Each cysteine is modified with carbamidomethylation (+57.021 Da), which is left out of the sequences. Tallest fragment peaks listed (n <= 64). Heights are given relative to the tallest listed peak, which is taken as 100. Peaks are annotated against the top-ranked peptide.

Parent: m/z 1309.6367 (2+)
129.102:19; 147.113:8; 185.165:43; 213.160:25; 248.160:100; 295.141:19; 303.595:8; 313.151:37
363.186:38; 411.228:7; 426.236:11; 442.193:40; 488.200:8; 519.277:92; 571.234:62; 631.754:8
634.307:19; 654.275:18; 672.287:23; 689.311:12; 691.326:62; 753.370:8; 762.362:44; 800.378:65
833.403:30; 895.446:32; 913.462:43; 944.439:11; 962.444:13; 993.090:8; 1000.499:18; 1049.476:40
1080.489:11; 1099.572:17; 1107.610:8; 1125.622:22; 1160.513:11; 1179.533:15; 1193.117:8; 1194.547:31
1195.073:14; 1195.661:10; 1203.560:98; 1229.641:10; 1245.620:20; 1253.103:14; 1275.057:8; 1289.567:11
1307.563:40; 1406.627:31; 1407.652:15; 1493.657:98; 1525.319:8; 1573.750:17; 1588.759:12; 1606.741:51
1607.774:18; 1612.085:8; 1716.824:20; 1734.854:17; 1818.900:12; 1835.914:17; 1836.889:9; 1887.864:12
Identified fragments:
147.113  y1+ +K
248.160  y2+ +T
363.186  y3+ +D
519.277  y5+ +GV
634.307  y6+ +D
691.326  y7+ +G
762.362  y8+ +A
833.403  y9+ +A
962.444  y10+ +E
1049.476  y11+ +S
1307.563  y13+ +EE
654.275  y13++
1406.627  y14+ +V
1493.657  y15+ +S
1606.741  y16+ +L
1734.854  y17+ +K
1835.914  y18+ +T
1203.560  y23++
1253.103  y24++ +V
213.160  b2+ +LV
1125.622  b10+
129.102  y1-H2O+
944.439  y10-H2O+
1160.513  y12-H2O+
1289.567  y13-H2O+
1588.759  y16-H2O+
1716.824  y17-H2O+
1194.547  y23-H2O++
1107.610  b10-H2O+
185.165  a2+
295.141  internal PSQ-H2O
313.151  internal PSQ
442.193  internal PSQE
488.200  internal QEET
571.234  internal PSQEE
672.287  internal PSQEET
Peptide matches: {"LVPSQEETKLSVEESEAAGDGVDTK": "99%"}
PTMs: none
Molecular formula: C109H180N28O46
Calculated mass: 2617.2607 Da
Share of listed intensity explained: 74%
Cleavages seen: 18 of 24
From protein: Nuclear autoantigenic sperm protein (NASP, P49321)
Location: 418-442
Stretches of unproven order: P3-E7, G21-V22

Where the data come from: In terms of species, the sample is from Homo sapiens. Sample conditions: clinical group: histologically normal; time: fetal; material: heart; extract: basic reversed-phase peptide fractionation; method: basic reversed-phase fractionation, LTQ Orbitrap Elite; fraction: 10. Proteins were proteolysed with trypsin. The spectra were recorded with HCD fragmentation.